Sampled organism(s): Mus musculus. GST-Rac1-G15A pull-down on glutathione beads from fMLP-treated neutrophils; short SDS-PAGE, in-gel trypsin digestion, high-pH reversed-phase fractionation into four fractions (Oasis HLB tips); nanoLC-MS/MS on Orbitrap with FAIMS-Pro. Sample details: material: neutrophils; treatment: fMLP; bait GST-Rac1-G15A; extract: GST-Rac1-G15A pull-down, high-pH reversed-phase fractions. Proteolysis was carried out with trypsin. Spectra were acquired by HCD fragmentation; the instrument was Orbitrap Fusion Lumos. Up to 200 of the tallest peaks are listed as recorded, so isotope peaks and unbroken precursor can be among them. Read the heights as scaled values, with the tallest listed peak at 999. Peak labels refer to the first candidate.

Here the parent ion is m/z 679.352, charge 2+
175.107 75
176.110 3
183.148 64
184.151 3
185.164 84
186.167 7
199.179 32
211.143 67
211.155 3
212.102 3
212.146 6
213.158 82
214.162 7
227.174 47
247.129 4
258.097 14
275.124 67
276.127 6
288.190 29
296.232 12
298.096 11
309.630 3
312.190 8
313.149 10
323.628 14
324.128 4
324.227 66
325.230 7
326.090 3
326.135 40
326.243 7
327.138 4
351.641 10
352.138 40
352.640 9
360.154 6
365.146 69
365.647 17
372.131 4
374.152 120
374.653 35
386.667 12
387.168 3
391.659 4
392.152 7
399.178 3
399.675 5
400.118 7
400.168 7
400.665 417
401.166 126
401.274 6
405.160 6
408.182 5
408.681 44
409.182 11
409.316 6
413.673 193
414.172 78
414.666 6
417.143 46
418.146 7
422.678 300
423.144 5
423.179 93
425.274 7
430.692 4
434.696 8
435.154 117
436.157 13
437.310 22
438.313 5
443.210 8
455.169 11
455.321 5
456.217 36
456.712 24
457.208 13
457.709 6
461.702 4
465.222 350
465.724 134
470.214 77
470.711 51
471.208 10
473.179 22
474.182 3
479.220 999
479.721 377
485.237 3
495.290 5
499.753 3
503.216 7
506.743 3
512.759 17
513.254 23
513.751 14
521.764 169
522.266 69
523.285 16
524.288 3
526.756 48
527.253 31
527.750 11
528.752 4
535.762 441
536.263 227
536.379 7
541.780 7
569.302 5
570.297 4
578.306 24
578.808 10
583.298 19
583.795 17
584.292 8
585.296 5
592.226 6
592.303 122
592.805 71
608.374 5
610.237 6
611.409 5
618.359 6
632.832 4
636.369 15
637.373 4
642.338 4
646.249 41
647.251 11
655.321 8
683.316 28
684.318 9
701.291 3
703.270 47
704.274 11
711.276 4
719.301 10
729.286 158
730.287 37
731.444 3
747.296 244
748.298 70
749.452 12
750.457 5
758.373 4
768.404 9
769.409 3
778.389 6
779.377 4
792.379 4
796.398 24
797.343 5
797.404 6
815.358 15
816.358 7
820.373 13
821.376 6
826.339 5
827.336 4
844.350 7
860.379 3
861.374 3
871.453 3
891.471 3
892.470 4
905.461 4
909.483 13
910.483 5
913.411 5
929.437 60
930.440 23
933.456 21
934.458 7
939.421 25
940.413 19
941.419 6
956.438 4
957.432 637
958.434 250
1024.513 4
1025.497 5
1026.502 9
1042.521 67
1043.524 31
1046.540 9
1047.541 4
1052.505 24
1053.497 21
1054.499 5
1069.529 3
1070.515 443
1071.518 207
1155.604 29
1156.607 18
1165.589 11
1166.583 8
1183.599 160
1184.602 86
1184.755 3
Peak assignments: y(2) = 175.107, y(3) = 288.190, y(4) = 401.274, y(6) = 611.409, b(2) = 275.124, b(3) = 435.154, b(5) = 646.249, b(6) = 747.296, b(6)^2 = 374.152, b(7) = 844.350, b(7)^2 = 422.678, b(8) = 957.432, b(8)^2 = 479.220, b(9) = 1070.515, b(9)^2 = 535.762, b(10) = 1183.599, b(10)^2 = 592.303, b(3)-H2O = 417.143, b(6)-H2O = 729.286, b(6)-H2O^2 = 365.146, b(7)-H2O = 826.339, b(7)-H2O^2 = 413.673, b(8)-H2O = 939.421, b(8)-NH3 = 940.413, b(8)-H2O^2 = 470.214, b(9)-H2O = 1052.505, b(9)-H2O^2 = 526.756, b(10)-H2O = 1165.589, b(10)-H2O^2 = 583.298, b(11)-H2O^2 = 632.832, a(2) = 247.129, a(6) = 719.301, a(7) = 816.358, a(8) = 929.437, a(9) = 1042.521, a(10) = 1155.604, internal PI-CO = 183.148, internal LV-CO = 185.164, internal II-CO = 199.179, internal PI = 211.143, internal PN = 212.102, internal LV = 213.158, internal II = 227.174, internal HC[Carbamidomethyl] = 298.096, internal TPI = 312.190, internal PNT = 313.149, internal PII = 324.227, internal ILV = 326.243, internal C[Carbamidomethyl]PN = 372.131, internal TPII = 425.274, internal PIIL = 437.310, internal C[Carbamidomethyl]PNT = 473.179, internal PNTPI = 523.285, internal PIILV = 536.379, internal PNTPII = 636.369, y(2) isotope = 176.110, internal PI-CO isotope = 184.151, internal LV-CO isotope = 186.167, internal PI isotope = 212.146, internal LV isotope = 214.162, b(2) isotope = 276.127, internal PII isotope = 325.230, b(6)-H2O^2 isotope = 365.647, b(6)^2 isotope = 374.653, b(7)-H2O^2 isotope = 414.172, b(3)-H2O isotope = 418.146, b(7)^2 isotope = 423.179, b(3) isotope = 436.157, internal PIIL isotope = 438.313, internal C[Carbamidomethyl]PNT isotope = 474.182, b(8)^2 isotope = 479.721, internal PNTPI isotope = 524.288, b(9)-H2O^2 isotope = 527.253, b(9)-H2O^2 2nd isotope = 527.750, b(9)^2 isotope = 536.263, b(10)-H2O^2 isotope = 583.795, b(10)-H2O^2 2nd isotope = 584.292, b(10)^2 isotope = 592.805, internal PNTPII isotope = 637.373, b(5) isotope = 647.251, b(6)-H2O isotope = 730.287, b(6) isotope = 748.298, b(7)-H2O isotope = 827.336, a(8) isotope = 930.440, b(8)-NH3 isotope = 941.419, b(8) isotope = 958.434, a(9) isotope = 1043.524, b(9) isotope = 1071.518, a(10) isotope = 1156.607, b(10)-H2O isotope = 1166.583, b(10) isotope = 1184.602
Rank 1: HHC[Carbamidomethyl]PNTPIILVG [near certain, 99%]
Formula: C60H96N18O16S
Share of listed intensity explained: 76%
Bond coverage: 8 of 11
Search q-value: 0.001
Source protein: Ras-related C3 botulinum toxin substrate 1 (Rac1, P63001)
Species: Mus musculus
Observed mass: 1356.689 Da
Peptide ends: one end was not made by the enzyme
Stretches of unproven order: P4-N5, V11-G12